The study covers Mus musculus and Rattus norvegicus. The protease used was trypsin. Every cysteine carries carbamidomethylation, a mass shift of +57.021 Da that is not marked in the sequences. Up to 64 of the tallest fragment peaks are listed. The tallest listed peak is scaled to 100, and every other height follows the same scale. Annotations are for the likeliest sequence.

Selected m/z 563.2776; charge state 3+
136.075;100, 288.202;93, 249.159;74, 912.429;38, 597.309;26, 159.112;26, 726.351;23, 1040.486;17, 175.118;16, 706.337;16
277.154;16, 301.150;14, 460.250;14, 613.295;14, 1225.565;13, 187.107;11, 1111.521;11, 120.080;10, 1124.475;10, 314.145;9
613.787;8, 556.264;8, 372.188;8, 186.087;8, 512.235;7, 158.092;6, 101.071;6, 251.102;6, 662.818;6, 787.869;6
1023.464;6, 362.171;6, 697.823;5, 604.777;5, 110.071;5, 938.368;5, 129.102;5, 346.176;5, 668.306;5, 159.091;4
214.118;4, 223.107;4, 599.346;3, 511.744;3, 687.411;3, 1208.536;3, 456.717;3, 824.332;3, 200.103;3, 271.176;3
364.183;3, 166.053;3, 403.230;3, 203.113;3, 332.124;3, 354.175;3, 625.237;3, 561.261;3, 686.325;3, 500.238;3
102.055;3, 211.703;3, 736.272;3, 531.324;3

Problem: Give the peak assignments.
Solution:
m/z 175.118: y1
m/z 288.202: y2
m/z 403.230: y3
m/z 460.250: y4
m/z 597.309: y5
m/z 726.351: y6
m/z 912.429: y7
m/z 456.717: y7²⁺
m/z 1040.486: y8
m/z 1111.521: y9
m/z 556.264: y9²⁺
m/z 1225.565: y10
m/z 662.818: y11²⁺
m/z 706.337: y12²⁺
m/z 787.869: y13²⁺
m/z 277.154: b2
m/z 364.183: b3
m/z 158.092: y1-NH3
m/z 271.176: y2-NH3
m/z 1023.464: y8-NH3
m/z 511.744: y8-H2O²⁺
m/z 512.235: y8-NH3²⁺
m/z 1208.536: y10-NH3
m/z 604.777: y10-NH3²⁺
m/z 697.823: y12-NH3²⁺
m/z 346.176: b3-H2O
m/z 249.159: a2
m/z 159.112: internal-SV-CO
m/z 186.087: internal-NA
m/z 187.107: internal-SV
m/z 200.103: internal-AQ
m/z 214.118: internal-VN
m/z 223.107: internal-YS-CO
m/z 251.102: internal-YS
m/z 301.150: internal-SVN
m/z 314.145: internal-NAQ
m/z 372.188: internal-SVNA
m/z 101.071: imm Q
m/z 102.055: imm E
m/z 110.071: imm H
m/z 136.075: imm Y
m/z 159.091: imm W

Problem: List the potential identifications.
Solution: IYSVNAQWEHGDLR
Probability: 99%
Competing matches: nothing close

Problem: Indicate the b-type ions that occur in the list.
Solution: b2 and b3.